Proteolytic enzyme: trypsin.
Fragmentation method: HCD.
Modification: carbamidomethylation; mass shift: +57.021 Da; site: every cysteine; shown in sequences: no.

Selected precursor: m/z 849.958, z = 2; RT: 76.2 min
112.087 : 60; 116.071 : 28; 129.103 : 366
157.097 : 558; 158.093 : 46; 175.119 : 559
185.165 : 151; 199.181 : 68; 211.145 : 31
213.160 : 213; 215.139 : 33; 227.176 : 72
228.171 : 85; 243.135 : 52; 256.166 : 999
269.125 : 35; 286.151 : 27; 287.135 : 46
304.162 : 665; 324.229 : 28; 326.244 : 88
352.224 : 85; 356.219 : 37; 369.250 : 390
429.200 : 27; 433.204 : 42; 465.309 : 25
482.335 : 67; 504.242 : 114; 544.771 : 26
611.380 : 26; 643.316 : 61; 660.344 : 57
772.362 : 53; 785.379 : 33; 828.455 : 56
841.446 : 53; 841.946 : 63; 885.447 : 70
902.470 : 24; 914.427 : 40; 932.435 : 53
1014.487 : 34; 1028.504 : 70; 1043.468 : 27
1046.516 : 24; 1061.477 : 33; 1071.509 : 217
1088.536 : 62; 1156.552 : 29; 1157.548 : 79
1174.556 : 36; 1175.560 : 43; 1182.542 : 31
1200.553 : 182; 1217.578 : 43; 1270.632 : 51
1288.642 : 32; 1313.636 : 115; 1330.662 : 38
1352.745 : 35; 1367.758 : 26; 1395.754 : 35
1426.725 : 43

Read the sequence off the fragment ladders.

The precursor is at m/z 849.958, its charge is 2+, and its neutral mass is 1697.901 Da.

y series, read from the C-terminus, starting from water plus a proton (19.018):
y1 175.119: +156.101 = R
y2 304.162: +129.043 = E
y3 433.204: +129.042 = E
y4 504.242: +71.038 = A
y5 660.344: +156.102 = R
y7 902.470: +242.126 = a gap (could be E + L/I, or K + N, in either order)
y? 1088.536: +186.066 = a gap (could be W, or A + D, or E + G, in either order)
y? 1217.578: +129.042 = E
y? 1330.662: +113.084 = L/I
How far from the last y ion to MH+? 368.25 = a gap, left open

b ladder (N-terminus first), start = proton (1.007):
b? 157.097: +156.090 = a gap (could be R, or G + V, in either order)
b? 256.166: +99.069 = V
b? 369.250: +113.084 = L/I
b? 482.335: +113.085 = L/I
b? 611.380: +129.045 = E
b? 1395.754: +784.374 = a gap, left open
Remaining mass between the last b ion and MH+ - H2O: 285.14 = a gap (could be E + R, or V + W, in either order)

Partial sequence: <gap 156.090>VLLE<gap 186.066><gap 242.126>RAEER. Read L as L or I.

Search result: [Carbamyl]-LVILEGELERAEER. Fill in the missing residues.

The gap of 156.090 is [Carbamyl]-L, calculated 156.090.
The gap of 186.066 is GE, calculated 186.064.
The gap of 242.126 is LE, calculated 242.127.
Whole peptide: calculated 1697.895 Da, measured 1697.901.

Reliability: 99%
Assigned peaks:
256.166,b2
304.162,y2
175.119,y1
157.097,b1
369.250,b3
129.103,a1
1071.509,y9-NH3
213.160,internal-VI
1200.553,y10-NH3
185.165,internal-VI-CO
1313.636,y11-NH3
504.242,y4
326.244,internal-VIL
228.171,a2
227.176,internal-IL
885.447,y7-NH3
199.181,internal-IL-CO
482.335,b4
841.946,prec-NH3^2 iso1
1088.536,y9
643.316,y5-NH3
112.087,immonium R-NH3
660.344,y5
841.446,prec-NH3^2
772.362,y6-NH3
243.135,internal-LE
158.093,y1-NH3
287.135,y2-NH3
1217.578,y10
1426.725,y12-NH3
433.204,y3
1330.662,y11
356.219,internal-ILE
1395.754,b12
1014.487,y8-NH3
215.139,internal-LE-CO
286.151,y2-H2O
429.200,internal-LEGE
1367.758,a12
544.771,y9^2
611.380,b5
902.470,y7